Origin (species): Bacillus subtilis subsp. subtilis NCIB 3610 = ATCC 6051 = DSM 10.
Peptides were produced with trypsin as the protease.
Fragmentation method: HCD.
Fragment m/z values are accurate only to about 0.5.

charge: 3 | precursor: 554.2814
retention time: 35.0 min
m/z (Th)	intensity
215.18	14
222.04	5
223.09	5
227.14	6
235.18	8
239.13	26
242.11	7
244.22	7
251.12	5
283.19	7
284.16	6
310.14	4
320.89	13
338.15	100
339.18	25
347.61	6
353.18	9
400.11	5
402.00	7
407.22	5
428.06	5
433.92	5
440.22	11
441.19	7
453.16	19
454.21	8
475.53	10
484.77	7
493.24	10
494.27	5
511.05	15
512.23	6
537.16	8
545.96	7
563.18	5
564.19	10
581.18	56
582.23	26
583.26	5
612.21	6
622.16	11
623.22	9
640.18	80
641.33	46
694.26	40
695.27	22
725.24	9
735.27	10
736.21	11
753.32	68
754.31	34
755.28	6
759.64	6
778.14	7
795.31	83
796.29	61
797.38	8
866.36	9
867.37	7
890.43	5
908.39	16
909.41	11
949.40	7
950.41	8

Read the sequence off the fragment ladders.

The neutral mass of the precursor (m/z 554.2814, 3+) is 1659.822 Da.

y-ion series, C-terminus onward, starting at 19.018 (water plus a proton):
y2 338.15: +319.13 = possibly R + Y
y3 453.16: +115.01 = D
y4 581.18: +128.02 = K/Q
y5 694.26: +113.08 = L/I
y6 795.31: +101.05 = T
y7 908.39: +113.08 = L/I
Last y ion to whole peptide (MH+): 752.44 = an open gap

The b series is read from the N-terminus and starts from a proton (1.007):
b2 239.13: +238.12 = possibly H + T
b3 353.18: +114.05 = N
b4 440.22: +87.04 = S
b5 511.05: +70.83 = A
b6 640.18: +129.13 = E
b7 753.32: +113.14 = L/I
b8 866.36: +113.04 = L/I

The steps fix <238.12>NSAELLTL(K/Q)D<319.13>, where a mass stands for residues that they leave open. L = Leu or Ile.

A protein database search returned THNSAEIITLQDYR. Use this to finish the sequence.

TH accounts for the 238.12 gap (calc. 238.107).
YR accounts for the 319.13 gap (calc. 319.164).
The peptide's calculated mass is 1659.822 Da.

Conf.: very strong
Annotated peaks: y3(2+) = 227.14, b2 = 239.13, y2 = 338.15, y5(2+) = 347.61, b3 = 353.18, b4 = 440.22, y3 = 453.16, b5 = 511.05, b5+i = 512.23, y4-18 = 563.18, y4-17 = 564.19, y4 = 581.18, y4+i = 582.23, a6 = 612.21, b6-18 = 622.16, b6 = 640.18, y5 = 694.26, y5+i = 695.27, b7-17 = 736.21, b7 = 753.32, b7+i = 754.31, y6 = 795.31, b8 = 866.36, y7-18 = 890.43, y7 = 908.39, y7+i = 909.41, b9-18 = 949.40, b9-17 = 950.41